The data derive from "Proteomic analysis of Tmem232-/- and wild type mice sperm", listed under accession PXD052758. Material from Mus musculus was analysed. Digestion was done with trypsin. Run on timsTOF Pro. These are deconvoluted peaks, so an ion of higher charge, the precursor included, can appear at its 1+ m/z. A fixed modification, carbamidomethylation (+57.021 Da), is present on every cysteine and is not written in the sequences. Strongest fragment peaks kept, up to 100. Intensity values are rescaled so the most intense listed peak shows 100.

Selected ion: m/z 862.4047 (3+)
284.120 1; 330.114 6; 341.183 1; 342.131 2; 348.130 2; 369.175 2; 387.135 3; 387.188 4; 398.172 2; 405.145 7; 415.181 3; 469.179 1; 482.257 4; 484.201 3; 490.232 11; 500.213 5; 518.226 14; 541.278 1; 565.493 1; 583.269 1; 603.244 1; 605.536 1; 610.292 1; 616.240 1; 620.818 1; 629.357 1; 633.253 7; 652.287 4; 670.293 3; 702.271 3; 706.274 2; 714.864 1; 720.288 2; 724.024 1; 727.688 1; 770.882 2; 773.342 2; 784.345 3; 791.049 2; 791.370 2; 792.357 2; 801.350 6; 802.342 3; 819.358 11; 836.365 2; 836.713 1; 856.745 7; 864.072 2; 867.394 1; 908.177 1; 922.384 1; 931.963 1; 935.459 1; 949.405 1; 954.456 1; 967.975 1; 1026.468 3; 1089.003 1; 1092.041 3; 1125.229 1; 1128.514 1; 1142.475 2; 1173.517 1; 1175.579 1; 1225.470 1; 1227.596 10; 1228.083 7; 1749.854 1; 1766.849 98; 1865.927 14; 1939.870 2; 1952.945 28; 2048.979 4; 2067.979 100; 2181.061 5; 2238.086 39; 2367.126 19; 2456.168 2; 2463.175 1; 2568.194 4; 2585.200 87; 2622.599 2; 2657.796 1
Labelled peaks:
mz,ion
482.257,y_4
541.278,y_9^2+
770.882,y_14^2+
1766.849,y_16
1865.927,y_17
1952.945,y_18
2067.979,y_19
2181.061,y_20
2238.086,y_21
2367.126,y_22
405.145,b_4
518.226,b_5
633.253,b_6
720.288,b_7
819.358,b_8
935.459,y_8-H2O
967.975,y_18-H2O^2+
330.114,b_3-H2O
387.135,b_4-H2O
500.213,b_5-H2O
702.271,b_7-H2O
801.350,b_8-H2O
1142.475,b_11-H2O
490.232,a_5
2585.200,parent
342.131,internal PED
387.188,internal SEGI
415.181,internal EGID
Proposed peptide: MSEGIDSVPEDVSGTKDDQISTFK
Est. probability: 90%
Mods: none
Molecular formula: C108H173N27O44S
Calculated mass: 2584.1850 Da
Backbone bonds with an ion: 10 of 23
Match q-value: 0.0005
Source protein: Fibrous sheath CABYR-binding protein (Fscb, A1EGX6)
Observed mass: 2584.192 Da
Stretches of unproven order: M1-S2, P9-E10, D11-T15, K16-I20, S21-K24